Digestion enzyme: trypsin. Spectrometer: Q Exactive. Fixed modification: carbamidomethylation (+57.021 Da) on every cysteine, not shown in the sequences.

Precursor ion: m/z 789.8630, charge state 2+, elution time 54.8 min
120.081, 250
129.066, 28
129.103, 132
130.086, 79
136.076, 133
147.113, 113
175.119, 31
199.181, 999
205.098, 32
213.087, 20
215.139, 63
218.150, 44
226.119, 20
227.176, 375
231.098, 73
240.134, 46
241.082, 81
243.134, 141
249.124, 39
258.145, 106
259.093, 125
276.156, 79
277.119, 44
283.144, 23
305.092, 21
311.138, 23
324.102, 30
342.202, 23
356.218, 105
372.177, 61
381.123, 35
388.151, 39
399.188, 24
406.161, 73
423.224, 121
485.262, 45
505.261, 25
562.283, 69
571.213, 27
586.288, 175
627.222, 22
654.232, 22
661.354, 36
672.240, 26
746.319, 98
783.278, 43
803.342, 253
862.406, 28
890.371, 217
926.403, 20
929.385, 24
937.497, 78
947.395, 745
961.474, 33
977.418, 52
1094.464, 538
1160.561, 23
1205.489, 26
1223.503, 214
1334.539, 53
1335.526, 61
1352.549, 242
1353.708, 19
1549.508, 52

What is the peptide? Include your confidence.
LIEEFGSGCYFEK - very strong

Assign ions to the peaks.
120.081: Imm-F, 129.103: y1-H2O+, 130.086: y1-NH3+, 136.076: Imm-Y, 147.113: y1+, 199.181: a2+, 205.098: int. FG, 215.139: int. IE-CO, 227.176: b2+, 231.098: int. EE-CO, 241.082: int. EE-H2O, 243.134: int. IE, 249.124: int. EF-CO, 258.145: y2-H2O+, 259.093: int. EE, 276.156: y2+, 277.119: int. EF, 283.144: int. YF-CO, 305.092: int. SGC, 311.138: int. YF, 324.102: int. CY, 356.218: b3+, 372.177: int. IEE, 381.123: int. GCY, 388.151: int. EEF-H2O, 406.161: int. EEF, 423.224: y3+, 485.262: b4+, 586.288: y4+, 746.319: y5+, 803.342: y6+, 890.371: y7+, 929.385: y8-H2O+, 947.395: y8+, 1094.464: y9+, 1205.489: y10-H2O+, 1223.503: y10+, 1334.539: y11-H2O+, 1335.526: y11-NH3+, 1352.549: y11+
Another precursor seems to contribute: IIDSTIYLVGTEQK, charge 2, m/z 790.43; its peaks: 342.202: b3+, 505.261: y4+, 562.283: y5+, 661.354: y6+, 937.497: y8+